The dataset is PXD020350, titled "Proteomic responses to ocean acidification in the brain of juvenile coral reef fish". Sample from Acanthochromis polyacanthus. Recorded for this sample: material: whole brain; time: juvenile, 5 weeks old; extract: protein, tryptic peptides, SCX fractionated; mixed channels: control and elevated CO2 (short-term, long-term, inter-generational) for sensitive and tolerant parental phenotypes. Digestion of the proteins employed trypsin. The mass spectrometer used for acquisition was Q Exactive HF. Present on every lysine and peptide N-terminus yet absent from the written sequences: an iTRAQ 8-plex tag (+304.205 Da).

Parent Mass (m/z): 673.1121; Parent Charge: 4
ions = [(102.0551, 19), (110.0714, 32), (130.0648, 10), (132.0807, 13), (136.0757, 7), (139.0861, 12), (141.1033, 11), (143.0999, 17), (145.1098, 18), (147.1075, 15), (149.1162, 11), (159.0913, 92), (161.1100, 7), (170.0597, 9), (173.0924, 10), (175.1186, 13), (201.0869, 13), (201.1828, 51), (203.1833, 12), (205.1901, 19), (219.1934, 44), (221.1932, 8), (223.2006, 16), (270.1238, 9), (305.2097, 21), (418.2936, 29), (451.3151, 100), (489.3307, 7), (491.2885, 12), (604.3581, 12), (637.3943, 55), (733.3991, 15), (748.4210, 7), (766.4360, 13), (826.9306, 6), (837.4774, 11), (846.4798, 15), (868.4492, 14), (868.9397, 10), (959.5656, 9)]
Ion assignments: imm(E) at 102.0551, imm(H) at 110.0714, imm(W) at 159.0913, int AT at 173.0924, int AE at 201.0869, cleaved tag at 305.2097, b(1) at 418.2936, y(1) at 451.3151, b(2) at 489.3307, b(3) at 604.3581, y(2) at 637.3943, b(4) at 733.3991, y(3)-H2O at 748.4210, y(3) at 766.4360, b(14)++ at 826.9306, y(4) at 837.4774, b(5) at 846.4798, b(15)-H2O++ at 868.4492, b(15)-NH3++ at 868.9397, b(6) at 959.5656
Peptide call: LADELINAGHGDAATVAEWK (0.99)
PTMs: only the fixed ones
Molecular formula: C105[13C]14H189N31[15N]2O37
Calculated mass: 2688.4333 Da
Mass error: -5.2 ppm
Share of listed intensity explained: 61%
Cleavages seen: 11 of 19
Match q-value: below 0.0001
Order not fixed by the main ion series: N7-A14, T15-V16